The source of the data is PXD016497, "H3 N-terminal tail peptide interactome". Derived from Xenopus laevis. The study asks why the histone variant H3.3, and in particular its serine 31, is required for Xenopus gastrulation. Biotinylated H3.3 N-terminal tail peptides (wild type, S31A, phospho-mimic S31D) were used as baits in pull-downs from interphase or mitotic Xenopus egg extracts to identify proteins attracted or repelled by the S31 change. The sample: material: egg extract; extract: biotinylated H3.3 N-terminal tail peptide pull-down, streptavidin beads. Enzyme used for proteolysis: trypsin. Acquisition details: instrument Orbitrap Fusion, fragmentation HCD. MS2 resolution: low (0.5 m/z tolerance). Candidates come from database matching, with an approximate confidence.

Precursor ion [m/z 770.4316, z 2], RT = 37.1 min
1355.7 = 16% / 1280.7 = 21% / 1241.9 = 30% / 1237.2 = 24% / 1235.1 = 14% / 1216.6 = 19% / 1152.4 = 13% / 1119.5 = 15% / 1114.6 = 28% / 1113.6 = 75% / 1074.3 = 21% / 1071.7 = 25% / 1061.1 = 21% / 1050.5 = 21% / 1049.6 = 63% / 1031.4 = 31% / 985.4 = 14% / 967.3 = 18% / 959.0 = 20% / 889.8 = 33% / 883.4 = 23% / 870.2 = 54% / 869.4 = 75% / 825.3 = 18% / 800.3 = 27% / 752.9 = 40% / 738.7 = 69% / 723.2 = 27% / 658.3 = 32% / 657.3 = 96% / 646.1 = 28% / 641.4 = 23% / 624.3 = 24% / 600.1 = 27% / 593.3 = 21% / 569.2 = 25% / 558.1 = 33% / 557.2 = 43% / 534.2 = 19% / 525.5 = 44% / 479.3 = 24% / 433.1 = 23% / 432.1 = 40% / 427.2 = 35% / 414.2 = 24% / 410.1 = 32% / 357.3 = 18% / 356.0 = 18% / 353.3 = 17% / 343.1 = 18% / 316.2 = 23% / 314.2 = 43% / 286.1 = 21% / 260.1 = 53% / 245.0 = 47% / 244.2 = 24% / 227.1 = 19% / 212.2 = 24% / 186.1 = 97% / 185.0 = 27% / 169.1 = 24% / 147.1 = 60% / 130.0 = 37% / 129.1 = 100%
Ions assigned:
ion	m/z
y1-H2O	129.1
y1	147.1
b2-NH3	169.1
b2	186.1
y2	260.1
b4	356.0
b5-NH3	410.1
b5	427.2
y10++	557.2
y5-H2O	569.2
y11++	593.3
b9	825.3
y8	869.4
y10	1113.6
y10 13C	1114.6
b13	1280.7
Ranking:
- GQIGAPM[+15.9949]PGKVIDIK: confident
Modifications: oxidation on M7 | Formula: C68H118N18O20S | Calculated mass: 1538.8490 Da | Intensity explained: 34% | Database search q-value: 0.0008 | Protein: Pyruvate carboxylase (pc.L, A0A974D4L2) | Protein positions: 1109-1123 | Protein's organism: Xenopus laevis | Neutral mass: 1538.849 Da | Order not shown by the fragments: G1-Q2, I3-G4, P6-M7, P8-G9, K10-D13